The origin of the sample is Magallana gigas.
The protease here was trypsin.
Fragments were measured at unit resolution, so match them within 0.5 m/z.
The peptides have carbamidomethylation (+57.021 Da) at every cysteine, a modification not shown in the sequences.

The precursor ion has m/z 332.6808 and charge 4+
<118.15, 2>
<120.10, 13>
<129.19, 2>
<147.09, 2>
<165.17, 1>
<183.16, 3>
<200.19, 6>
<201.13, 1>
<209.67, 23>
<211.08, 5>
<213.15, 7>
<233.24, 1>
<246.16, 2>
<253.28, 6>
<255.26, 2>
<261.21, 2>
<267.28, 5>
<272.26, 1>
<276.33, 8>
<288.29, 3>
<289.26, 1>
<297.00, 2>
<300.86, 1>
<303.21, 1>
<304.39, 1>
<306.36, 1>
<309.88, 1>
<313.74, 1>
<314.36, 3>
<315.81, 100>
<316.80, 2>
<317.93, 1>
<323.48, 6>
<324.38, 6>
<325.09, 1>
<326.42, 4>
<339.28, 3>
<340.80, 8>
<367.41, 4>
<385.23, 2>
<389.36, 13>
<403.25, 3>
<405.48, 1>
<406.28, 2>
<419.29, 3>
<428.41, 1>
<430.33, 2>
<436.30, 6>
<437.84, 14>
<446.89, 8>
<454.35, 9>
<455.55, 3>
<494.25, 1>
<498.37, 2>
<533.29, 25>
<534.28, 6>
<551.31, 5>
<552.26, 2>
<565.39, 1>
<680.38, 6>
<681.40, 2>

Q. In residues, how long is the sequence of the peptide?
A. The peptide has 11 residues.

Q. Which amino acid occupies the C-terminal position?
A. That is arginine (R).

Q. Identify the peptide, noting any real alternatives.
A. EVKPPFPDDKR
Confidence in the match: high

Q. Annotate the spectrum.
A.
| m/z | ion |
|---|---|
| 209.67 | y(3)++ |
| 533.29 | y(4) |
| 315.81 | y(5)++ |
| 437.84 | y(7)++ |
| 454.35 | b(4) |
| 551.31 | b(5) |
| 276.33 | b(5)++ |
| 339.28 | b(3)-H2O |
| 436.30 | b(4)-H2O |
| 389.36 | y(6)++ or b(7)-H2O++ |
| 120.10 | F immonium |
| 534.28 | y(4) 13C |
| 552.26 | b(5) 13C |

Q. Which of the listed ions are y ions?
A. y3, y4, y5 and y7.

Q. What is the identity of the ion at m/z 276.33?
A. Peak m/z 276.33 -> b(5)++: the first 5 residues (EVKPP), charge 2+.